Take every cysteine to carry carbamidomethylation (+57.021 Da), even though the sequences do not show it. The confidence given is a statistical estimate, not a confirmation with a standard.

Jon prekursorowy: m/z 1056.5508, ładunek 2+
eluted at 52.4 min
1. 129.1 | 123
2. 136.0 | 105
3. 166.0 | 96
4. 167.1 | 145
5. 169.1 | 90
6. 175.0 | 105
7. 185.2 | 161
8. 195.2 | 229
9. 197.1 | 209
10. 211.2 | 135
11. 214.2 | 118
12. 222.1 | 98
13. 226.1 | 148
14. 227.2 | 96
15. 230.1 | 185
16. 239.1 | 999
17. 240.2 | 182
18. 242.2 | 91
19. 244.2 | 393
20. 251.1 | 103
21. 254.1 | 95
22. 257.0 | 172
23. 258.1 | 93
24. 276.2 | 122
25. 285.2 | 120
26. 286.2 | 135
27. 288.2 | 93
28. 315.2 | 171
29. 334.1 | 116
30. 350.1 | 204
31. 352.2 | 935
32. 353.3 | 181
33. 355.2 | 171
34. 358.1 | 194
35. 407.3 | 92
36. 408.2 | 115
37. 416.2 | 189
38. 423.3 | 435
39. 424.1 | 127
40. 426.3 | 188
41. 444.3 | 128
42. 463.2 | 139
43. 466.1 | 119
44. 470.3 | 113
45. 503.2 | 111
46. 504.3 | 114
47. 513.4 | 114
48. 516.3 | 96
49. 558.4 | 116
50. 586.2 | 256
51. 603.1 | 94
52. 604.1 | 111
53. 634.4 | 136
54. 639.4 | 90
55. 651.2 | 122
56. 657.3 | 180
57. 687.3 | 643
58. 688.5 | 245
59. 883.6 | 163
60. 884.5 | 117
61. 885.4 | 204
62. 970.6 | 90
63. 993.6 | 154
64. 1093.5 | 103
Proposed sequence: THLAYALDLGSSPVPSSTAPK
Match probability: 0.99
Mods: none; Calculated monoisotopic mass: 2111.0899 Da; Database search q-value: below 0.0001; Source protein: Rabenosyn-5 (RBSN, Q9H1K0); Taxon: Homo sapiens; Neutral mass: 2111.087 Da
Fragment annotation: 239.1 -> b2, 352.2 -> b3, 687.3 -> y7, 423.3 -> b4, 244.2 -> y2, 586.2 -> b5, 688.5 -> y7 isotope, 885.4 -> b8, 416.2 -> y4, 353.3 -> b3 isotope, 657.3 -> b6, 315.2 -> y3, 883.6 -> y9, 226.1 -> y2-18, 211.2 -> a2, 424.1 -> b4 isotope, 129.1 -> y1-18, 884.5 -> y9 isotope, 334.1 -> b3-18, 503.2 -> y5, 136.0 -> immonium Y

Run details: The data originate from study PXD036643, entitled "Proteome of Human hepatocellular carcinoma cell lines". Sample from Homo sapiens. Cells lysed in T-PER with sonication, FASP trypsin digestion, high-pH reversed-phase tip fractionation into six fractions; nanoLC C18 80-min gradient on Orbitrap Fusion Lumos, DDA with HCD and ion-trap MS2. The sample: run type: fraction series; strain: HCCLM3; material: cultured cells; health: hepatocellular carcinoma; medium: DMEM with 10% fetal bovine serum; extract: whole-cell lysate tryptic peptides, high-pH reversed-phase fractionated; fraction: 6. Cleavage enzyme: trypsin. The peptide ions were fragmented by HCD. Fragment m/z values are accurate only to about 0.5.